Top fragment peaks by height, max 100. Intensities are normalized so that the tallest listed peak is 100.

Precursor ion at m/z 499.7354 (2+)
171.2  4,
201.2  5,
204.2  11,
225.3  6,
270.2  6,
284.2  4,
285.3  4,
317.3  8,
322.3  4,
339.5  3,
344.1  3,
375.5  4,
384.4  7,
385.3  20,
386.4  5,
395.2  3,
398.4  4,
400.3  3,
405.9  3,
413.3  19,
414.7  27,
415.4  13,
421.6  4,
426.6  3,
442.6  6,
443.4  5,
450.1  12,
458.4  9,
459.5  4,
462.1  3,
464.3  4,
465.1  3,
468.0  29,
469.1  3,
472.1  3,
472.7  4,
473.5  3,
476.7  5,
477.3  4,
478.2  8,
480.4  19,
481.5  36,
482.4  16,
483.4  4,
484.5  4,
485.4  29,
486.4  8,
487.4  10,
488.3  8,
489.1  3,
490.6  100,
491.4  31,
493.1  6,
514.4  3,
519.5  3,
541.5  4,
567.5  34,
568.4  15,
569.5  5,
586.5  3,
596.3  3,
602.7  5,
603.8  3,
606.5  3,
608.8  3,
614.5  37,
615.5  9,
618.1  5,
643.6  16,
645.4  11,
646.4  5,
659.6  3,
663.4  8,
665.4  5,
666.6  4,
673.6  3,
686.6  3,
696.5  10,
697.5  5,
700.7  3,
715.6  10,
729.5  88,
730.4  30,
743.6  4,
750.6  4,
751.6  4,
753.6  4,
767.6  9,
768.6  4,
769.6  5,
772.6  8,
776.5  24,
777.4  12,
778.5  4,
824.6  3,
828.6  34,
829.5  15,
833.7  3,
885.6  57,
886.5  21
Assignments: 490.6 = precursor-H2O 2+, 729.5 = y5, 885.6 = y7, 614.5 = y4, 828.6 = y6, 730.4 = y5 M+1, 485.4 = y3, 886.5 = y7 M+1, 385.3 = b4, 829.5 = y6 M+1, 615.5 = y4 M+1, 486.4 = y3 M+1, 386.4 = b4 M+1, 171.2 = b2, 322.3 = y2, 514.4 = b5, 824.6 = b7, 659.6 = b6-H2O
Peptide: IGVDEYM[+15.9949]R (very strong)
Chemical formula: C42H67N11O15S | Theoretical neutral mass: 997.4539 Da | Error: +2.4 ppm | Precursor neutral mass: 997.456 Da | Order not fixed by the main ion series: none

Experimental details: In terms of species, the sample is from Selaginella moellendorffii. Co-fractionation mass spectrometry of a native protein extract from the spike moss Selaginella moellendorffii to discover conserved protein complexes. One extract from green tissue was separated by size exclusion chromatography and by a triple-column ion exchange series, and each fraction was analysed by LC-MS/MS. Recorded for this sample: run type: fraction series; material: green tissue; extract: native protein extract, size exclusion chromatography; fraction: SEC fraction 20. Proteins were proteolysed with trypsin. Measurements were performed with Orbitrap Fusion Lumos as the instrument. Low-resolution MS/MS; allow 0.5 m/z on fragment masses.